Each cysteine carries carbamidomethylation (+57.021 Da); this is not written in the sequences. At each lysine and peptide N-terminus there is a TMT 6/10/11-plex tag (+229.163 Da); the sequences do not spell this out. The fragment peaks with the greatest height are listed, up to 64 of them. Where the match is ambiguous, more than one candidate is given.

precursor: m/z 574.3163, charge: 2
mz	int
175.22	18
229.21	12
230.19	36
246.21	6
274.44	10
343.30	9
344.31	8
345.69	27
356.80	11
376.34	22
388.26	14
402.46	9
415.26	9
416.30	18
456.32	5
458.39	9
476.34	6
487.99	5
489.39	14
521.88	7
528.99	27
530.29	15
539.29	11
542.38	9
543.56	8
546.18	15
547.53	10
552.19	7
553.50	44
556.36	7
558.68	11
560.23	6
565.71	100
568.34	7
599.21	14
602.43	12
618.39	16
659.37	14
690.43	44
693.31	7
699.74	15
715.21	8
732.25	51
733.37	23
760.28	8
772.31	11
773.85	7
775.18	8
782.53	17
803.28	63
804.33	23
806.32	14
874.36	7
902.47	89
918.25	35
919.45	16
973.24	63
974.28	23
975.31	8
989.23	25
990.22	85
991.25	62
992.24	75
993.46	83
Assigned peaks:
y1: 175.22
y2-NH3: 229.21
y2: 246.21
a1: 388.26
b1: 416.30
y4: 458.39
b2: 530.29
precursor-H2O++: 565.71
y5: 618.39
b3: 690.43
y6: 732.25
y6 M+1: 733.37
b4: 803.28
b4 M+1: 804.33
b5: 902.47
Best candidate: WNCLVAR
Confidence: 99%
Other possibilities: none in contention
Molecular formula: C48[13C]4H83N14[15N]O12S | Calculated monoisotopic mass: 1146.6171 Da | Precursor error: +0.8 ppm | Intensity explained: 34% | Bonds covered: 6 of 6 | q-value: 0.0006 | Stretches of unproven order: none

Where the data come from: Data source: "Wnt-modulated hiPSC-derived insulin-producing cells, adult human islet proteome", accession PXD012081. This one is from Homo sapiens. Sample details: run type: fraction series; material: hiPSC-derived pancreatic endocrine cells and adult pancreatic islets (mixed in TMT pool); extract: basic pH reversed-phase peptide fraction. Enzyme used for proteolysis: trypsin. The fragmentation method was CID, and the measurements were made on Orbitrap Fusion. Fragment masses are of low resolution, good to about 0.5 m/z.